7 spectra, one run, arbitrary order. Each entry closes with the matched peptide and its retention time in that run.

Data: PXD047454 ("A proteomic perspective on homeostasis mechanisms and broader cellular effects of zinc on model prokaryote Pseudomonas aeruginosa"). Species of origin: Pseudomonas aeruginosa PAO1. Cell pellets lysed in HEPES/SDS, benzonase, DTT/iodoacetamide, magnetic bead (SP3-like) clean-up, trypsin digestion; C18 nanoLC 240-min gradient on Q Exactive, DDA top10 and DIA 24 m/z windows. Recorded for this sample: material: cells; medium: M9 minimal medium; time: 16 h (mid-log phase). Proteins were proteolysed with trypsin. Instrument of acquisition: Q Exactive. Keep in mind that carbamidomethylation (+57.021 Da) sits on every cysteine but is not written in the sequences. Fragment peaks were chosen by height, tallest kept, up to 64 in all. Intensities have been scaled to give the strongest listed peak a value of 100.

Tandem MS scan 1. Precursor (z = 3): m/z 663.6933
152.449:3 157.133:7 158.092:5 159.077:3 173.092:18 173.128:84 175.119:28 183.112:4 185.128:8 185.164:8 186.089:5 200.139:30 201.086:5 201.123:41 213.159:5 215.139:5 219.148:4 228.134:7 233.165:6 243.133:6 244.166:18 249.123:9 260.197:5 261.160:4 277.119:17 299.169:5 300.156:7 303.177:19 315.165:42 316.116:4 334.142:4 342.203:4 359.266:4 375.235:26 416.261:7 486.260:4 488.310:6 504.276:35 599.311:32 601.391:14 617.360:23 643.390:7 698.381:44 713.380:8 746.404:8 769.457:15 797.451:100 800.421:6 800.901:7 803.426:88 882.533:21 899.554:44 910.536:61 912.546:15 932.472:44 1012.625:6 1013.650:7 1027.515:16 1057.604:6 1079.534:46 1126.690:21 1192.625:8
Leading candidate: VLRDDVVIFEGELESLR
Estimated confidence: high
Peak labels: 158.09 [y1-17], 175.12 [y1], 185.16 [a2], 213.16 [b2], 215.14 [internal EL-28], 233.17 [internal IF-28], 243.13 [internal EL], 249.12 [internal FE-28], 261.16 [internal IF], 277.12 [internal FE], 300.16 [internal GEL], 316.12 [internal EGE], 334.14 [internal FEG], 375.24 [y3], 504.28 [y4], 599.31 [b5], 617.36 [y5], 698.38 [b6], 746.40 [y6], 769.46 [a7], 797.45 [b7], 803.43 [y7], 910.54 [b8], 932.47 [y8], 1057.60 [b9], 1079.53 [y9], 1192.63 [y10]
Likely co-fragmented peptide: TVNIGQILEVIK, 2+, precursor 663.90. Ions: 201.12 [b2], 260.20 [y2], 315.17 [b3], 359.27 [y3], 488.31 [y4], 601.39 [y5], 899.55 [y8]
Eluted at 186.8 min

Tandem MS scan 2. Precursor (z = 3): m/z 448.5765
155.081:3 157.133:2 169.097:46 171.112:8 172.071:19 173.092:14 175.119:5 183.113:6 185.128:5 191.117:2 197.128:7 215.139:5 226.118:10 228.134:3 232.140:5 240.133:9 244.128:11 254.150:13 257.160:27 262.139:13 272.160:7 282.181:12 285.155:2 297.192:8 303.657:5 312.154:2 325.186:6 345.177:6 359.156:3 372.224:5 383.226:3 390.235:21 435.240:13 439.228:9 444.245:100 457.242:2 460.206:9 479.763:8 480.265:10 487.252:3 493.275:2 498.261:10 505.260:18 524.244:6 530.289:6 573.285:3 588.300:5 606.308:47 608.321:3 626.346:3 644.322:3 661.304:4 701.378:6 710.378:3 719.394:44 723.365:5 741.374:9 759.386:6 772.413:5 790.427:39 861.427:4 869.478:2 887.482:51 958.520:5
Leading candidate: GGGLTAPALTDKDK
Estimated confidence: high
Peak labels: 155.08 [internal TA-18], 157.13 [internal AL-28], 169.10 [internal AP], 171.11 [internal GL], 172.07 [b3], 173.09 [internal TA], 185.13 [internal AL], 197.13 [internal LT-18], 215.14 [internal LT], 228.13 [internal GGL], 240.13 [internal APA], 244.13 [y2-18], 254.15 [internal GLT-18], 257.16 [a4], 262.14 [y2], 272.16 [internal GLT], 282.18 [internal PAL], 285.16 [b4], 303.66 [y5^2], 345.18 [internal TDK], 359.16 [internal DKD], 372.22 [y3-18], 383.23 [internal LTAP], 390.24 [y3], 435.24 [y8-18^2], 439.23 [b6-18], 444.25 [y8^2], 457.24 [b6], 460.21 [internal TDKD], 479.76 [y9^2], 487.25 [y4-18], 505.26 [y4], 530.29 [y10^2], 588.30 [y5-18], 606.31 [y5], 626.35 [internal PALTDK], 701.38 [y6-18], 719.39 [y6], 772.41 [y7-18], 790.43 [y7], 869.48 [y8-18], 887.48 [y8], 958.52 [y9]
Eluted at 61.9 min

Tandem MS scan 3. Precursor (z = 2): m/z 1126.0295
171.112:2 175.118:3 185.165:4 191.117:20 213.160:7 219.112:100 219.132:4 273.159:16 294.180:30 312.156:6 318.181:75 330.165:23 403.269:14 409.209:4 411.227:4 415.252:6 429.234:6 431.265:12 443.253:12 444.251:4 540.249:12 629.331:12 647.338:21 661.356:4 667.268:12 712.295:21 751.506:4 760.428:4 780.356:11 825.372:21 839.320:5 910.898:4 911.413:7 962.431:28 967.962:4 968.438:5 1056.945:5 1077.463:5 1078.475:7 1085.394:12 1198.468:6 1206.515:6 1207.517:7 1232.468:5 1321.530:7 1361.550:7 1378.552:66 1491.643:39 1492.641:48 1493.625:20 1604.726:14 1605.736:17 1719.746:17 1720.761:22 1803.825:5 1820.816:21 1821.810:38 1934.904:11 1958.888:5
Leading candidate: FAVLTDILGDEDHLGDMDFK
Estimated confidence: high
Peak labels: 171.11 [internal AV], 185.17 [internal VL-28], 191.12 [a2], 213.16 [internal VL], 219.11 [b2], 294.18 [y2], 312.16 [internal LTD-18], 318.18 [b3], 330.17 [internal LTD], 403.27 [a4], 409.21 [y3], 429.23 [internal VLTD], 431.27 [b4], 540.25 [y4], 629.33 [b6-18], 647.34 [b6], 712.30 [y6], 760.43 [b7], 825.37 [y7], 910.90 [y16^2], 962.43 [y8], 1077.46 [y9], 1078.48 [y9 iso1], 1206.52 [y10], 1207.52 [y10 iso1], 1321.53 [y11], 1361.55 [y12-17], 1378.55 [y12], 1491.64 [y13], 1492.64 [y13 iso1], 1604.73 [y14], 1605.74 [y14 iso1], 1719.75 [y15], 1720.76 [y15 iso1], 1820.82 [y16], 1821.81 [y16 iso1]
Eluted at 190.2 min

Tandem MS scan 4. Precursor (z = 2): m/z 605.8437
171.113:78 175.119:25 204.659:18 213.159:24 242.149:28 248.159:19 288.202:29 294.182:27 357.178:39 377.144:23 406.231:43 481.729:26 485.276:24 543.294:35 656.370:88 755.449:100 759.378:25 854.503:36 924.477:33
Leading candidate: LGADVVIHSATK
Estimated confidence: high
Peak labels: 171.11 [b2], 213.16 [internal VI], 242.15 [b3], 248.16 [y2], 357.18 [b4], 406.23 [y4], 485.28 [y9^2], 543.29 [y5], 656.37 [y6], 755.45 [y7], 854.50 [y8]
Eluted at 66.6 min

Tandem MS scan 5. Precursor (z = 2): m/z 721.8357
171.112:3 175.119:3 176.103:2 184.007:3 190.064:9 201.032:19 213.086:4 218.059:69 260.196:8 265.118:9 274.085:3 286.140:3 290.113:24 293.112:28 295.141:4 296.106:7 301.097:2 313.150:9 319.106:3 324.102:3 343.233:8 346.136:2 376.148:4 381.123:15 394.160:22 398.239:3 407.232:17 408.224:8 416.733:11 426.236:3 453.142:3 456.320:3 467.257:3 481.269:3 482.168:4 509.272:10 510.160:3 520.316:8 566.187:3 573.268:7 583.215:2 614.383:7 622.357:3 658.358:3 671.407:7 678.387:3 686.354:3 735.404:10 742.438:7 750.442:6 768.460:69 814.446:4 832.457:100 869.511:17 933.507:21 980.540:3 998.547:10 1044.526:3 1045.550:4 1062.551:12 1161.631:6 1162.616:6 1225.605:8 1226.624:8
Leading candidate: GCYETPGGTIM(ox)LK
Estimated confidence: high
Peak labels: 190.06 [a2], 218.06 [b2], 260.20 [y2], 265.12 [internal YE-28], 293.11 [internal YE], 296.11 [internal CY-28], 313.15 [internal TPGG], 324.10 [internal CY], 343.23 [y3-64], 376.15 [internal YET-18], 381.12 [b3], 394.16 [internal YET], 407.23 [y3], 408.22 [y8-17^2], 416.73 [y8^2], 426.24 [internal PGGTI], 453.14 [internal CYE], 456.32 [y4-64], 467.26 [y9^2], 482.17 [a4], 510.16 [b4], 520.32 [y4], 573.27 [internal PGGTIM(ox)], 614.38 [y6-64], 671.41 [y7-64], 678.39 [y6], 735.40 [y7], 768.46 [y8-64], 814.45 [y8-18], 832.46 [y8], 869.51 [y9-64], 933.51 [y9], 998.55 [y10-64], 1062.55 [y10], 1225.61 [y11]
Eluted at 96.2 min

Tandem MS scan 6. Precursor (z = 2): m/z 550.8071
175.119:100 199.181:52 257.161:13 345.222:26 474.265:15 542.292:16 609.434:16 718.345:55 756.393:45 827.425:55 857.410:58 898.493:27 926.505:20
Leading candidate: LIRDEEAVR
Estimated confidence: high
Peak labels: 175.12 [y1], 199.18 [a2], 257.16 [y2-17], 345.22 [y3], 474.27 [y4], 542.29 [precursor-17^2], 718.35 [y6], 756.39 [b6], 827.43 [b7], 857.41 [y7-17], 898.49 [a8], 926.51 [b8]
Eluted at 33.9 min

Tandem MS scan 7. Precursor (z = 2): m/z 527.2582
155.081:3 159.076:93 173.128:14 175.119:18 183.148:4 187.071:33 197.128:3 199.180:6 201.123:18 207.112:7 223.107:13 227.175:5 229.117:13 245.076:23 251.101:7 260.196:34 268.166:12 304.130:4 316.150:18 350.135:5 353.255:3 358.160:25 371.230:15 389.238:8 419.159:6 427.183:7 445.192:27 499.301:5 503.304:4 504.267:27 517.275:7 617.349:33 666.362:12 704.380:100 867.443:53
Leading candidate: DAYSIDELK
Estimated confidence: high
Peak labels: 159.08 [a2], 173.13 [internal SI-28], 187.07 [b2], 201.12 [internal SI], 223.11 [internal YS-28], 229.12 [internal ID], 245.08 [internal DE], 251.10 [internal YS], 260.20 [y2], 316.15 [internal SID], 350.14 [b3], 358.16 [internal IDE], 371.23 [y3-18], 389.24 [y3], 419.16 [b4-18], 445.19 [internal SIDE], 504.27 [y4], 617.35 [y5], 704.38 [y6], 867.44 [y7]
Eluted at 94.6 min